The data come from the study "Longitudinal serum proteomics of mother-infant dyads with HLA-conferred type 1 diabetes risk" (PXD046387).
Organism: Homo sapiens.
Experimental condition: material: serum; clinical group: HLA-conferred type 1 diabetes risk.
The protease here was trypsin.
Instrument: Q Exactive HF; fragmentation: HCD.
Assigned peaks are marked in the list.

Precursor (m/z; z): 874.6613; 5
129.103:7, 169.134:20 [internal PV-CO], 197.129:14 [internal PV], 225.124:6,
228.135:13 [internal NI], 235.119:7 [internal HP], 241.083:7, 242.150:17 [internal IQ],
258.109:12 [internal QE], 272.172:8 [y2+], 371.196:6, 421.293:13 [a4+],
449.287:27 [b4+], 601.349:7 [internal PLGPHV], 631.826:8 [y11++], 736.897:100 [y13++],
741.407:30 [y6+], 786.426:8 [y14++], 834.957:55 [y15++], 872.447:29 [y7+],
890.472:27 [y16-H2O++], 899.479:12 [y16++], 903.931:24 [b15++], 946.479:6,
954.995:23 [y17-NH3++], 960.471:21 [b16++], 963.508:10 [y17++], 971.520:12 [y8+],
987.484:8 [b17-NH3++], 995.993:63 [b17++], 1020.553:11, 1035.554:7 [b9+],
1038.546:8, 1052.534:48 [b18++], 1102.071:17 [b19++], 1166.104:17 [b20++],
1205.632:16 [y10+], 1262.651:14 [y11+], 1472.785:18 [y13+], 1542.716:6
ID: VVLHPDFNIQNYNHDIALVQLQEPVPLGPHVMPVC(+57.02)LPR
Assignment confidence: 0.99
Alternative assignments: n/a
Mods: carbamidomethylation on C35 | Theoretical neutral mass: 4368.2664 Da | Mass error: +0.9 ppm | Explained intensity: 92% | Protein's organism: Homo sapiens